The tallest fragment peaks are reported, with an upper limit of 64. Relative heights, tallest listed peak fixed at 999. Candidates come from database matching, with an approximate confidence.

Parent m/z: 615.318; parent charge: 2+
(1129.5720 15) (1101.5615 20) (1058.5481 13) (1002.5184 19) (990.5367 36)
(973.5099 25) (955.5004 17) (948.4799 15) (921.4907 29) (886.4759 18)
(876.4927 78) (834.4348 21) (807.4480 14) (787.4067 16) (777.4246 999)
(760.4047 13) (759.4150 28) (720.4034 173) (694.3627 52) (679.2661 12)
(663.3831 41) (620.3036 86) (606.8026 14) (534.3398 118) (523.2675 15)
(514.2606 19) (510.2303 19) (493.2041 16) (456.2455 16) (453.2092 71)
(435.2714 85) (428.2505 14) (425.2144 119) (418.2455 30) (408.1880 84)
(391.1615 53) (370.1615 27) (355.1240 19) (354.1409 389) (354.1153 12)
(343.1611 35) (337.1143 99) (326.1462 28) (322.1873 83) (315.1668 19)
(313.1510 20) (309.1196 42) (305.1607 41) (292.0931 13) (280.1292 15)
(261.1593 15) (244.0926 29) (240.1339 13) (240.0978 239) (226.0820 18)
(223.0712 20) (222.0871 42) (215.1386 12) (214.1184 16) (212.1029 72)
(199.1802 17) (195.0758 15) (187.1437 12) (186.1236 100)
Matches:
1. [Glu->pyro-Glu]-EQNVGGEVLFR | 75%
Peak annotations: {"777.42": "y7", "354.14": "b3", "240.10": "b2", "720.40": "y6", "425.21": "a4", "534.34": "y4", "186.12": "NV-CO internal", "337.11": "b3-NH3", "435.27": "y3", "322.19": "y2", "876.49": "y8", "212.10": "a2", "453.21": "b4", "222.09": "b2-H2O", "305.16": "y2-NH3", "663.38": "y5", "990.54": "y9", "343.16": "VGGE internal", "418.25": "y3-NH3", "244.09": "GGE internal", "759.42": "y7-H2O", "326.15": "a3", "973.51": "y9-NH3", "1101.56": "y10-NH3", "223.07": "b2-NH3", "510.23": "b5", "226.08": "GGE-H2O internal", "214.12": "NV internal", "493.20": "b5-NH3", "261.16": "LF internal", "606.80": "precursor-NH3²⁺", "760.40": "y7-NH3", "679.27": "b7-NH3"}

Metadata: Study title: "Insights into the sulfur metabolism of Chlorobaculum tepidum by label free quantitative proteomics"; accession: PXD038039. The biological material was derived from Chlorobaculum tepidum TLS. The sample: material: whole cell lysate; time: 40 hours post incubation. Proteins were cut into peptides with trypsin. The experiment used HCD for fragmentation.